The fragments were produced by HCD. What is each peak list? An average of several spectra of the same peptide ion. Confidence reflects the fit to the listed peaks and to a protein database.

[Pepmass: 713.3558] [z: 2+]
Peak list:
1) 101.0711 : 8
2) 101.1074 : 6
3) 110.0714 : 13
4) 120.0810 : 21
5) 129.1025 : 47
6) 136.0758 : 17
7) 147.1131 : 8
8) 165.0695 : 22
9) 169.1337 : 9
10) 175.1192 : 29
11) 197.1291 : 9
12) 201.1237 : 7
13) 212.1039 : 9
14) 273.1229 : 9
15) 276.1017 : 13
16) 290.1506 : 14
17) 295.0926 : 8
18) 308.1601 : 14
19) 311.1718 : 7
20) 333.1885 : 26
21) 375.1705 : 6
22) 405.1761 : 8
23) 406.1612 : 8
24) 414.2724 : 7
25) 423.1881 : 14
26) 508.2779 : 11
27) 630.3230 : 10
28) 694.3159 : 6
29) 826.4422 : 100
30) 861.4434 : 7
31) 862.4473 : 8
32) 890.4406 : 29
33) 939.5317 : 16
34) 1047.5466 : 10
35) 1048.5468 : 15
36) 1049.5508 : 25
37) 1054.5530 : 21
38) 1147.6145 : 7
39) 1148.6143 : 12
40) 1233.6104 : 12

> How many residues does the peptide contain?
The peptide is 12 residues long.

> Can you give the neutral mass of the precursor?
A neutral mass of 1424.697 Da follows from (m/z − 1.00728) × 2.

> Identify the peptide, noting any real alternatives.
KY(ox)DIPVVMD(ox)SAR
ID confidence: 99%
Also possible: n/a

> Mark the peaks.
101.1074: a_1+
136.0758: immonium Y
175.1192: y_1+
290.1506: b_2-H2O+
308.1601: b_2+
333.1885: y_3+
405.1761: b_3-H2O+
406.1612: b_3-NH3+
423.1881: b_3+
694.3159: y_6+
890.4406: y_8+

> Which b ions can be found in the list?
b2 and b3.

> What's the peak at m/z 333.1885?
Ion: y_3+. m/z: 333.1885. Corresponds to the last 3 residues (SAR), charge 1+.

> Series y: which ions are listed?
y1, y3, y6 and y8.